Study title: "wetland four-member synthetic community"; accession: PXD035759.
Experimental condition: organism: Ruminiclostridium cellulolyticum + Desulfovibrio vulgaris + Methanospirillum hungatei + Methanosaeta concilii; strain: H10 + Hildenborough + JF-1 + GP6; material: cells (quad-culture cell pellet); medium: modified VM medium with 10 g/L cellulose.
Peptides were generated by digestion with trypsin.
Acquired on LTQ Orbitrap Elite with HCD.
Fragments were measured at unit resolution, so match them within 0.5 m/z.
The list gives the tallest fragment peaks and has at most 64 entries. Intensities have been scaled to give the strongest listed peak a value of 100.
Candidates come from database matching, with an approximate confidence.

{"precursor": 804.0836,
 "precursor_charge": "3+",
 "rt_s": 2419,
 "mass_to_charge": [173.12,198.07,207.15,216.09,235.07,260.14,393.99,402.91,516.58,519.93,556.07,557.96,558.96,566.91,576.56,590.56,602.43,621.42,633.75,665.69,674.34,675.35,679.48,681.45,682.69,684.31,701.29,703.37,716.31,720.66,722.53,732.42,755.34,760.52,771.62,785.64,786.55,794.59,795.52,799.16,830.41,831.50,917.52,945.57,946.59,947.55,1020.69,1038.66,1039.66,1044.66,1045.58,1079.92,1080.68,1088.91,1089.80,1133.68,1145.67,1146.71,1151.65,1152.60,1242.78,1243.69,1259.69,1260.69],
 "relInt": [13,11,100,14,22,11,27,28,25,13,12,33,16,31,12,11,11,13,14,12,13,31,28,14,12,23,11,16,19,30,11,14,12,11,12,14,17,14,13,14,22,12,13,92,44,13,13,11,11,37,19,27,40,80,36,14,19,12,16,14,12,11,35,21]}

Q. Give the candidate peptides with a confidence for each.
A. SFPVLHQQTINTVDNNNDLIK
Estimated confidence: high
Could also be: none

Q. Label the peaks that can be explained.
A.
207.15,a2
235.07,b2
260.14,y2
519.93,b9²⁺
576.56,b10²⁺
602.43,y5
633.75,b11²⁺
681.45,b6
684.31,b12²⁺
716.31,y6
830.41,y7
831.50,y7 iso1
945.57,y8
946.59,y8 iso1
1038.66,b9
1044.66,y9
1045.58,y9 iso1
1088.91,y19²⁺
1133.68,b10-H2O
1145.67,y10
1146.71,y10 iso1
1151.65,b10
1152.60,b10 iso1
1259.69,y11
1260.69,y11 iso1